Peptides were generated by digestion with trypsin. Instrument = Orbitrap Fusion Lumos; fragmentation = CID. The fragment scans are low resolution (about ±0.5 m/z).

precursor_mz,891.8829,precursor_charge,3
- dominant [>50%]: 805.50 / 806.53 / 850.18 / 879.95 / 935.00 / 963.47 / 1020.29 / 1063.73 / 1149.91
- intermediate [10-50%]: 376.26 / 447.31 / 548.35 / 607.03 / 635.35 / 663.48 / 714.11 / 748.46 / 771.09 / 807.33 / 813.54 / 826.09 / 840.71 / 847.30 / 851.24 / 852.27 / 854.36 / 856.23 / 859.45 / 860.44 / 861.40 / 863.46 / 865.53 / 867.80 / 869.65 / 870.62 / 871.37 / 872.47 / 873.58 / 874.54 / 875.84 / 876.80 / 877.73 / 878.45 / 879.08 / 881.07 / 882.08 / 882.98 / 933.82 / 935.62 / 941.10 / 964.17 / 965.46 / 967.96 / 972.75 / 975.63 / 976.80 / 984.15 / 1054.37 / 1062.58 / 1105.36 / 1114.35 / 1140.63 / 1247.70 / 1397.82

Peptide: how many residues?
22 residues long.

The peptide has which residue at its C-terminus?
K (lysine).

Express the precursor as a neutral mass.
Neutral mass = 3 × (m/z − 1.00728) = 2672.627 Da.

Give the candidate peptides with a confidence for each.
[TMT6plex]-SVK[TMT6plex]GLVAVITGGASGLGLSTAK[TMT6plex], 0.99

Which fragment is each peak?
376.26 = y1, 447.31 = y2, 548.35 = y3, 607.03 = b8++, 635.35 = y4, 663.48 = b9++, 714.11 = b10++, 748.46 = y5, 771.09 = b12++, 805.50 = y6, 813.54 = b4-NH3, 850.18 = b14++, 869.65 = b15-H2O++, 878.45 = b15++, 935.00 = b16++, 963.47 = b17++, 975.63 = y8, 976.80 = y8 M+1, 1020.29 = b18++, 1062.58 = y9, 1063.73 = b19++, 1105.36 = b20-H2O++, 1114.35 = b20++, 1140.63 = b21-H2O++, 1149.91 = b21++, 1247.70 = y12

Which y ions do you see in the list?
y1, y2, y3, y4, y5, y6, y8, y9 and y12.

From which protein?
3-hydroxyacyl-CoA dehydrogenase type-2 (Hsd17b10, O70351), residues 7 to 28.

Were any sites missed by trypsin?
1 left uncut: after K3.